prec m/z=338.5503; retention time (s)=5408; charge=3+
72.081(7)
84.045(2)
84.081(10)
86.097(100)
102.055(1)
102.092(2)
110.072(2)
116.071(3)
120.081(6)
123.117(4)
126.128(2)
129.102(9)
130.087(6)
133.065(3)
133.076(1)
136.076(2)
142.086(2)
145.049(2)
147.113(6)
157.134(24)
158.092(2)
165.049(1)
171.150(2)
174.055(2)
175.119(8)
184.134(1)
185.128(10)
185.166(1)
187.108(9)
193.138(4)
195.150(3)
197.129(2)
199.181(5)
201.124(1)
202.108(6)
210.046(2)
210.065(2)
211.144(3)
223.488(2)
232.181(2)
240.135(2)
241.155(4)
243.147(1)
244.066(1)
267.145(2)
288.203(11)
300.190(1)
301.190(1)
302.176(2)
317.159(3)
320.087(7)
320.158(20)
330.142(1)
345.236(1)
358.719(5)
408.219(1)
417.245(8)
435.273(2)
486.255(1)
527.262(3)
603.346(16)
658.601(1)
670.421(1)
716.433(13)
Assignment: IAIIK[Carboxymethyl]EIR (confidence 0.75); something else (confidence 0.25)
Measured neutral mass: 1012.629 Da
Marked peaks: 86.097 L/I immonium, 157.134 a2, 603.346 y4, 716.433 y5, 288.203 y2, 185.128 b2, 175.119 y1, 417.245 y3, 358.719 y5++, 158.092 y1-NH3, 302.176 y4++, 84.045 E-H2O immonium, 102.055 E immonium, 300.190 int(IK[Carboxymethyl])

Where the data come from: Species in the dataset: Caenorhabditis elegans and Homo sapiens. Proteolysis was carried out with trypsin. Setup: Q Exactive HF, HCD.